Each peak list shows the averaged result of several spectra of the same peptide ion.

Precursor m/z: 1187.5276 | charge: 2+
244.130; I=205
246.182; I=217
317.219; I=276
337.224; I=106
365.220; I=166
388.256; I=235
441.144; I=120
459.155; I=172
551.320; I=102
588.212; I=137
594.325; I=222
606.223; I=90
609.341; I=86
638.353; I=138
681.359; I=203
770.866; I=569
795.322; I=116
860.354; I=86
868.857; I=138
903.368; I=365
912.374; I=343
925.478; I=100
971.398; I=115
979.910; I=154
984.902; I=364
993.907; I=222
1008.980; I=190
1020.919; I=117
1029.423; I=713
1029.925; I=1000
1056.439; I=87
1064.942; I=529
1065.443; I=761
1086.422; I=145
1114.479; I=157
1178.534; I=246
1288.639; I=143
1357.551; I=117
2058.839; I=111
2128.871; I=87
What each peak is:
1029.925 → b17 2+ isotope
1065.443 → b18 2+ isotope
1029.423 → b17 2+
770.866 → y13 2+
1064.942 → b18 2+
903.368 → b15-H2O 2+
984.902 → b16-H2O 2+
912.374 → b15 2+
317.219 → y3
1178.534 → parent-H2O 2+
388.256 → y4
993.907 → b16 2+
246.182 → y2
1008.980 → y17 2+
459.155 → b4
1114.479 → b19 2+
1086.422 → b9
1288.639 → y11
638.353 → y6
868.857 → b14 2+
588.212 → b5-H2O
441.144 → b4-H2O
1357.551 → b11
1020.919 → b17-NH3 2+
795.322 → b13 2+
971.398 → b8
551.320 → y5
606.223 → b5
2128.871 → b18
1056.439 → b18-NH3 2+
ID: Q[Gln->pyro-Glu]MDTFIDHDRDMTFSYAAVK
Conf.: very strong, 99%
Alternatives: none
PTMs: cyclisation to pyroglutamate on Q1; Formula: C104H152N26O34S2; From protein: Ribonucleoside-diphosphate reductase 1 subunit alpha (nrdA, P00452); Position in protein: 130-149; Taxon: Escherichia coli; Order not shown by the fragments: Q1-D3, I6-D7, R10-D11, M12-T13

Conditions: Sampled organism(s): Escherichia coli. MS2 fragmentation method: HCD.